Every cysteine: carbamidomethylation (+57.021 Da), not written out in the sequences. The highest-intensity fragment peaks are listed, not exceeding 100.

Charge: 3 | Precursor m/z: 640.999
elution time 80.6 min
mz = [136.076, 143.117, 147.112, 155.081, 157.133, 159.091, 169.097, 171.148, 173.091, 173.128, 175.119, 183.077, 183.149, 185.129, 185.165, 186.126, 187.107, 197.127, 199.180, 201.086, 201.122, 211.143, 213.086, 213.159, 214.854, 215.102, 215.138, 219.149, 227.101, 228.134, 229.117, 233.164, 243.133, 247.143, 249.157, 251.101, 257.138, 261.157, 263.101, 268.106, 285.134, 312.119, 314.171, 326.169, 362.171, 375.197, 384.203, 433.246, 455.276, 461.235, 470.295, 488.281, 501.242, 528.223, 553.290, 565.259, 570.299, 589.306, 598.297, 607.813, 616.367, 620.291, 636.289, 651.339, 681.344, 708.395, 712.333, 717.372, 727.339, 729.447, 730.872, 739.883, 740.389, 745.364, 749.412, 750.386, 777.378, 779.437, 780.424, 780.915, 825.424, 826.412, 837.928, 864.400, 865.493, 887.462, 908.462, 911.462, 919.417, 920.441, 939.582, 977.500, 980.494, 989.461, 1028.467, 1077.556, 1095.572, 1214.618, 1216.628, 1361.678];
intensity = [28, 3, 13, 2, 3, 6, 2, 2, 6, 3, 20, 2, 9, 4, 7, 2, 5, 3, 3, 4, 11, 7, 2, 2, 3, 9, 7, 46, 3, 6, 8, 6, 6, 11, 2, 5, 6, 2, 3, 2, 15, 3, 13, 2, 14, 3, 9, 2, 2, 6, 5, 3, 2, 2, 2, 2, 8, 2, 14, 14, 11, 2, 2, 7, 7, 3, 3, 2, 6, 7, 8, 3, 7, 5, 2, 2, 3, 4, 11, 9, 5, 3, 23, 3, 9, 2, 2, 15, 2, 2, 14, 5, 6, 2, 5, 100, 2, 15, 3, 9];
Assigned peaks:
mz,ion
175.12,y1
375.20,y3
488.28,y4
651.34,y5
865.49,y7
433.25,y7²⁺
980.49,y8
1077.56,y9
1214.62,y10
607.81,y10²⁺
1361.68,y11
681.34,y11²⁺
730.87,y12²⁺
780.42,y13²⁺
837.93,y14²⁺
911.46,y15²⁺
247.14,b2
362.17,b3
461.24,b4
717.37,b12²⁺
826.41,b7-H2O
219.15,a2
157.13,int(LA-CO)
173.09,int(AE-CO)
183.08,int(AE-H2O)
185.13,int(LA)
187.11,int(DV-CO)
197.13,int(TL-H2O)
201.09,int(AE)
213.09,int(PD)
215.10,int(DV)
215.14,int(TL)
257.14,int(FH-CO)
263.10,int(FD)
285.13,int(FH)
314.17,int(DVV)
384.20,int(VFH)
136.08,imm(Y)
Proposed peptides:
#1 VFDVVFHPDTLYLAER 0.99
Formula: C91H133N21O25 | Explained intensity: 62% | Backbone bonds with an ion: 13 of 15 | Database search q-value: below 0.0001 | Protein: Protein kintoun (A0A7M7G7D8) | Protein positions: 145-160 | Neutral mass: 1919.975 Da | Order not fixed by the main ion series: T10-L11, A14-E15

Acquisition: Sampled organism(s): Nasonia vitripennis. Peptides were produced with trypsin as the protease. MS/MS acquired on Q Exactive HF.